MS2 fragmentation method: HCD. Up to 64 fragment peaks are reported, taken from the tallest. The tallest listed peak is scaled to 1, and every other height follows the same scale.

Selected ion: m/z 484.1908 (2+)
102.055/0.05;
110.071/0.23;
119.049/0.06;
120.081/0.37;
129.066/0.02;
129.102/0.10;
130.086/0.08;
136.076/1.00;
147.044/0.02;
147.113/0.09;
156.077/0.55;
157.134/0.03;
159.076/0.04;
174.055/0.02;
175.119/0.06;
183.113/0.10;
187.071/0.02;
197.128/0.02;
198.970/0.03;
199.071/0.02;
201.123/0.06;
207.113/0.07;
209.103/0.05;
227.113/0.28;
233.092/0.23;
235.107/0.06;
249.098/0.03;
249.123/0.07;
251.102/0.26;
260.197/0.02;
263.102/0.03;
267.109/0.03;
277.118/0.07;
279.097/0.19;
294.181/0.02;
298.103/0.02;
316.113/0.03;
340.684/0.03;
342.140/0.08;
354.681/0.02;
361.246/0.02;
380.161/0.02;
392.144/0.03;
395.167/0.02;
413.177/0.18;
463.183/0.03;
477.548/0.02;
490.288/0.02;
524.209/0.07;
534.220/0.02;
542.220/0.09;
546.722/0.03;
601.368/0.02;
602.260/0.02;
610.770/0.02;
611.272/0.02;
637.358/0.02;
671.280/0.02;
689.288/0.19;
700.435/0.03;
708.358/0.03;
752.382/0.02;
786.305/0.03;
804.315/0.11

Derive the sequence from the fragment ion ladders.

The precursor's neutral mass is 966.367 Da, given m/z 484.1908 and charge 2+.

y ions, from the C-terminus, starting at water plus a proton (19.018):
y1 156.077: +137.059 = H
y2 227.113: +71.036 = A
y3 342.140: +115.027 = D
y4 413.177: +71.037 = A
y5 542.220: +129.043 = E
y6 689.288: +147.068 = F
y7 804.315: +115.027 = D
Spacing between the final y ion and MH+: 163.06 = Y

The spectrum is assigned to YDFEADAH, calculated mass 966.372 Da.

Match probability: 0.99
Marked peaks:
ion	m/z
imm(E)	102.06
imm(H)	110.07
imm(F)	120.08
imm(Y)	136.08
y1	156.08
AD-CO internal	159.08
AD internal	187.07
y2-H2O	209.10
y2	227.11
DF-CO internal	235.11
FE-CO internal	249.12
a2	251.10
DF internal	263.10
FE internal	277.12
b2	279.10
EAD-H2O internal	298.10
EAD internal	316.11
y3	342.14
DFE internal	392.14
y4-H2O	395.17
y4	413.18
DFEA internal	463.18
y5-H2O	524.21
y5	542.22
y6-H2O	671.28
y6	689.29
y7-H2O	786.31
y7	804.32